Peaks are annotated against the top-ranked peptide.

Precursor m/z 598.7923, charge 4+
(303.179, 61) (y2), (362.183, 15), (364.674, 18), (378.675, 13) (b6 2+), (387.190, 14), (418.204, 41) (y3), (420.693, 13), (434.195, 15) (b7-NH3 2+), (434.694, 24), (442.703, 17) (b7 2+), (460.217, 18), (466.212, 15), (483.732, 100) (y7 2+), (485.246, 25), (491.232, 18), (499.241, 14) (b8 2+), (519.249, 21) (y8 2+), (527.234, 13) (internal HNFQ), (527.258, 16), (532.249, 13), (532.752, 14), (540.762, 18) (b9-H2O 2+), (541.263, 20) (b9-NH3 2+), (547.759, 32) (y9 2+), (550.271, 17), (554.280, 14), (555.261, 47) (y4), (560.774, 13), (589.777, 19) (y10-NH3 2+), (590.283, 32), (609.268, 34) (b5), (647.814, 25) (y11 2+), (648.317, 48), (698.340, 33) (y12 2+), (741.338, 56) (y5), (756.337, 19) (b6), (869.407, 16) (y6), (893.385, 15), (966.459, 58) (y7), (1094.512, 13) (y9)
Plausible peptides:
1. NDKHNFQLTVTGAPQWHN[+0.9840]QR, confident
Mods: deamidation on N18 | Mass error: -2.8 ppm | Matched intensity: 67% | Backbone bonds with an ion: 13 of 19 | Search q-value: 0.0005 | Stretches of unproven order: N1-N5, V10-T11, Q19-R20

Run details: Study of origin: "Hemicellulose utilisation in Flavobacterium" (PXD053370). The specimen is from Flavobacterium sp. F52. Sample conditions: strain: DSM2064 (UW101); material: whole cells; medium: minimal A medium with glucose. Digestion of the proteins employed trypsin. MS used: Orbitrap Fusion.